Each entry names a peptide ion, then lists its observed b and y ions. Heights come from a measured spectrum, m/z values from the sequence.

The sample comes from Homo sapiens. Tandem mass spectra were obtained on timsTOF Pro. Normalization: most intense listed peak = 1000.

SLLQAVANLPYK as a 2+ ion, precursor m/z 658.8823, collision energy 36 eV
314.2074/478 b(3); 407.2289/176 y(3); 513.3031/642 b(5); 520.3130/440 y(4); 634.3559/459 y(5);
705.3930/333 y(6); 804.4614/447 y(7); 875.4985/786 y(8); 1003.5571/1000 y(9); 1116.6411/239 y(10)

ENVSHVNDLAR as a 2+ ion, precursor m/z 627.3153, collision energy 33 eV
244.0928/702 b(2); 343.1612/826 b(3); 430.1932/571 b(4); 567.2521/75 b(5); 666.3206/404 b(6);
687.3784/1000 y(6); 824.4373/385 y(7); 895.3904/460 b(8); 911.4694/665 y(8)

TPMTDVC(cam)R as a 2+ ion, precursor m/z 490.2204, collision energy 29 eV
434.2180/595 y(3); 549.2449/482 y(4); 650.2927/524 y(5); 781.3331/1000 y(6); 878.3859/351 y(7)